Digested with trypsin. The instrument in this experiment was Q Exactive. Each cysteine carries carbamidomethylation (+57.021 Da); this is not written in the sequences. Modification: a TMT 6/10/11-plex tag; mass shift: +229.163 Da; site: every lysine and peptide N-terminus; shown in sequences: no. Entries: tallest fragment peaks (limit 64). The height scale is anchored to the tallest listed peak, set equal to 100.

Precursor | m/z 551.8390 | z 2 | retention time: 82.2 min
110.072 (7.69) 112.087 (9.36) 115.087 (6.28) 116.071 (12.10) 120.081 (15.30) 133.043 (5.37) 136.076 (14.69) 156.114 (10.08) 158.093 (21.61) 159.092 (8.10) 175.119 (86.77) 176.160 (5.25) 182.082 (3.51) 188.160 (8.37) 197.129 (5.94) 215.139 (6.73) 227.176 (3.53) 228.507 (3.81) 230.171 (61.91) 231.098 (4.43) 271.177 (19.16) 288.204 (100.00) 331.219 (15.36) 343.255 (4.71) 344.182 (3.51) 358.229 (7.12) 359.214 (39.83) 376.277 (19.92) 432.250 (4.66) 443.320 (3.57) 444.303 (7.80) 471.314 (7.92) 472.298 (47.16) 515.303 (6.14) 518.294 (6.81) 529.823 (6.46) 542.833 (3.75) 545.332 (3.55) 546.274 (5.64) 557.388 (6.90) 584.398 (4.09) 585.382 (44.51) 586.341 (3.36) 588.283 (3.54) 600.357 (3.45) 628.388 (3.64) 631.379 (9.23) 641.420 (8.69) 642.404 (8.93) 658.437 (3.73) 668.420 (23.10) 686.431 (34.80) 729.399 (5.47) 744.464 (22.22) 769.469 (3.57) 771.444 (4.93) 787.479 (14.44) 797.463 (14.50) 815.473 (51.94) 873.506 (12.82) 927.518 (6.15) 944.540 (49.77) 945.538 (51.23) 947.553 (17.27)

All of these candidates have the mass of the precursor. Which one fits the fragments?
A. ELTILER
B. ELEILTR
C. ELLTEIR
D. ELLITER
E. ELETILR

C - ELLTEIR. Count of matched b and y ions: 6 for A, 5 for B, 10 for C, 7 for D and 7 for E.

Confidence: almost certain
Explained peaks: 112.087 immonium R-NH3 | 158.093 y1-NH3 | 175.119 y1 | 197.129 internal-LT-H2O | 215.139 internal-LT | 227.176 internal-LL | 230.171 intact tag | 231.098 internal-TE | 271.177 y2-NH3 | 288.204 y2 | 331.219 a1 | 344.182 internal-LTE | 359.214 b1 | 444.303 a2 | 472.298 b2 | 518.294 y4 | 542.833 precursor-H2O++ | 557.388 a3 | 585.382 b3 | 631.379 y5 | 658.437 a4 | 668.420 b4-H2O | 686.431 b4 | 744.464 y6 | 787.479 a5 | 797.463 b5-H2O | 815.473 b5